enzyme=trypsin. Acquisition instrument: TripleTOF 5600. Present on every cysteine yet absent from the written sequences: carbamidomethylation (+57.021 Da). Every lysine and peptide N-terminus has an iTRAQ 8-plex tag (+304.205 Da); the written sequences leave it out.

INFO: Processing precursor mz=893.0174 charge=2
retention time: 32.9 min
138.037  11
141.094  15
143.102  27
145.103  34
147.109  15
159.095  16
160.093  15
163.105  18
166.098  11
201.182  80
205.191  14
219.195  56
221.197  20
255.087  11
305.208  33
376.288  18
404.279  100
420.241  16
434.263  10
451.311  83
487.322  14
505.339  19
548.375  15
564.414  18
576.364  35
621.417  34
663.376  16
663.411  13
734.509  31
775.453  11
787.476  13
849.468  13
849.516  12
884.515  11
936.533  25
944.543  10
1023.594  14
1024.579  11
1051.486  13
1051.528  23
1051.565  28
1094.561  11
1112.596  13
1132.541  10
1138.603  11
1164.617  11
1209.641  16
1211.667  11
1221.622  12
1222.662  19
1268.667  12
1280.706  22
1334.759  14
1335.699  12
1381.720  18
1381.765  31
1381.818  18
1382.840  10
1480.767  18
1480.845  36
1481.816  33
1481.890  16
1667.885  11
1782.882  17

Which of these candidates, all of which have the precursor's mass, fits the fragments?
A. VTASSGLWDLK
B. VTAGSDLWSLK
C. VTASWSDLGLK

C, namely VTASWSDLGLK.

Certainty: 0.99
Peak identities:
* 305.21 = whole tag
* 376.29 = a(1)
* 404.28 = b(1)
* 451.31 = y(1)
* 487.32 = b(2)-H2O
* 548.38 = a(3)
* 576.36 = b(3)
* 621.42 = y(3)
* 663.41 = b(4)
* 734.51 = y(4)
* 849.47 = b(5)
* 849.52 = y(5)
* 884.52 = prec-NH3++
* 1051.53 = b(7)
* 1164.62 = b(8)
* 1221.62 = b(9)
* 1280.71 = y(9)
* 1381.77 = y(10)